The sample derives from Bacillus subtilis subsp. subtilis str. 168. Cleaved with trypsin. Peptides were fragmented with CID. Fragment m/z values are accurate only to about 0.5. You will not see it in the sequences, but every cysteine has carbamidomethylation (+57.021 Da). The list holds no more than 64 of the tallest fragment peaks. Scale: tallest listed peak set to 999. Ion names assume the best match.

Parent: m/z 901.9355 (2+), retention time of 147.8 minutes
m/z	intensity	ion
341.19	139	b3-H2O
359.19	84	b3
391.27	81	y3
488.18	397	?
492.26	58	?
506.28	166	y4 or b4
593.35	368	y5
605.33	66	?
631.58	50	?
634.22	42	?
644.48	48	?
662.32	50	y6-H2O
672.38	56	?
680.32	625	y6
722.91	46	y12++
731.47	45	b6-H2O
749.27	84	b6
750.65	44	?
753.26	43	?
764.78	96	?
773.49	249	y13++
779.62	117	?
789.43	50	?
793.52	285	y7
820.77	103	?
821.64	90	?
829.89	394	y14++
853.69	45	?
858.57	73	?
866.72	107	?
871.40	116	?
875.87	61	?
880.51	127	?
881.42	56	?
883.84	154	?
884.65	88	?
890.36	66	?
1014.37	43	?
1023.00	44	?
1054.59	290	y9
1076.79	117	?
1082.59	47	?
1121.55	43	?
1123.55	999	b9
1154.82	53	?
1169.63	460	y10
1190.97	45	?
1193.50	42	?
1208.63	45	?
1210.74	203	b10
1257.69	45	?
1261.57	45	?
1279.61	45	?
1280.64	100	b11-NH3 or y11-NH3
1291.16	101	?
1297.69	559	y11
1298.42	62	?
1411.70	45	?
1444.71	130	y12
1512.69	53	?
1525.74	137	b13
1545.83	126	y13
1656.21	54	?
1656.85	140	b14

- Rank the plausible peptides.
  #1 [Carbamyl]-TITFQDFNLSSDLMK	85%
#2 something else	15%

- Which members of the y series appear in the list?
  y3, y5, y6, y7, y9, y10, y11, y12, y13 and y14.